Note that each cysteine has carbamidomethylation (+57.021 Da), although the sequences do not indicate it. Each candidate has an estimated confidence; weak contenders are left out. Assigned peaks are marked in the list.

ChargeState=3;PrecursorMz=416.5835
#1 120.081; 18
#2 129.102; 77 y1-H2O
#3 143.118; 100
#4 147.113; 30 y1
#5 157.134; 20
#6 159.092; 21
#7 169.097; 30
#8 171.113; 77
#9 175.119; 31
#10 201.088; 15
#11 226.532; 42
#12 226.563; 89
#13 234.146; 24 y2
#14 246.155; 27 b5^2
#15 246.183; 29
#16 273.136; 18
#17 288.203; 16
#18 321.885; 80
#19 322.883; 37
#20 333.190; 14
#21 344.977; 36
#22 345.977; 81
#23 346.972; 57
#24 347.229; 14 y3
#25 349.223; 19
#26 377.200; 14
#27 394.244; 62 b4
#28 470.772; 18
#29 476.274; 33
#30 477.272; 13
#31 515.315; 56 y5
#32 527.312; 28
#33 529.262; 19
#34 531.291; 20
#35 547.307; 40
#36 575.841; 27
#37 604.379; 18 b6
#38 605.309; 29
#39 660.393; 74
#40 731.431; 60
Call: KPPAPIEPAISK - almost certain
PTMs: none
Elemental formula: C58H98N14O16
Error: +0.1 ppm
From protein: Inorganic pyrophosphatase (FOMPIDRAFT_90256, S8FTS9)
Location: 276-287
Precursor neutral mass: 1246.729 Da

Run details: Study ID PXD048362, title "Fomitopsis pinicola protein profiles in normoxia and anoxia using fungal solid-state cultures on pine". The sample analysed here came from Fomitopsis pinicola. Protease used: trypsin. Data were collected on Orbitrap Exploris 480.